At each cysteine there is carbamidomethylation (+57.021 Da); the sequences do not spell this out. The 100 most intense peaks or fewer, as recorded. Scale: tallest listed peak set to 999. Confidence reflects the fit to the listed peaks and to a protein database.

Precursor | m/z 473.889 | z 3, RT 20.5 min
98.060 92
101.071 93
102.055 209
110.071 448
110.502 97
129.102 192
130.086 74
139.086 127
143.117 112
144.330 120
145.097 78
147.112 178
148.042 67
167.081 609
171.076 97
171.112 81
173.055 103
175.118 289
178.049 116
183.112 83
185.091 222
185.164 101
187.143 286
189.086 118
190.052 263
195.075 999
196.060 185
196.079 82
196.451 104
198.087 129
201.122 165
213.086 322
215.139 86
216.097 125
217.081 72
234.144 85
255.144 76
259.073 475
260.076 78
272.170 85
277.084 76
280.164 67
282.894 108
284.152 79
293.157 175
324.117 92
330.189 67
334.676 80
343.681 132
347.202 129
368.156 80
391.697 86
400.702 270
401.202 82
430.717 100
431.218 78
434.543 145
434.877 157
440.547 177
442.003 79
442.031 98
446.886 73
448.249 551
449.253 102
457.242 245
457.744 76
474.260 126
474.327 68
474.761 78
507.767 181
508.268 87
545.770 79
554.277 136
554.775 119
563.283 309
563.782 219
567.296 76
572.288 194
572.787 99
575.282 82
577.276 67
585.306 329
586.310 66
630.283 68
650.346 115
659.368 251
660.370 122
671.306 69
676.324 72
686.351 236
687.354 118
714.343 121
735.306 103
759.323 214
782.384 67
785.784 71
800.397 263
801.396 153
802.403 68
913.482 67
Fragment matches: 175.118 [y1 +R], 347.202 [y3 +TA], 448.249 [y4 +T], 585.306 [y5 +H], 293.157 [y5 2+], 686.351 [y6 +T], 343.681 [y6 2+], 800.397 [y7 +N], 400.702 [y7 2+], 913.482 [y8 +L], 457.242 [y8 2+], 507.767 [y9 2+ +T], 572.288 [y10 2+ +E], 277.084 [b2 +EM[+15.9949]], 567.296 [y5-H2O], 284.152 [y5-H2O 2+], 334.676 [y6-H2O 2+], 782.384 [y7-H2O], 391.697 [y7-H2O 2+], 563.283 [y10-H2O 2+], 213.086 [b2-CH4SO], 259.073 [b2-H2O], 102.055 [a1], 110.071 [imm. H], 260.076 [b2-H2O isotope], 401.202 [y7 2+ isotope], 449.253 [y4 isotope], 457.744 [y8 2+ isotope], 508.268 [y9 2+ isotope], 563.782 [y10-H2O 2+ isotope], 572.787 [y10 2+ isotope], 586.310 [y5 isotope], 687.354 [y6 isotope], 801.396 [y7 isotope], 802.403 [y7 2nd isotope]
Best hit: EM[+15.9949]ETLNTHTTAR 0.99
Calculated mass: 1418.6460 Da; Matched intensity: 42%; Bonds covered: 9 of 11; Protein match: RAD50 double strand break repair protein (RAD50, A0A671V2P3); Measured neutral mass: 1418.645 Da

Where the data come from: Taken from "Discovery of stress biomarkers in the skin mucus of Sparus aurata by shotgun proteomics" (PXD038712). Derived from Sparus aurata. Experimental condition: material: skin mucus; treatment: hypoxia. Digested with trypsin. The instrument used was Q Exactive.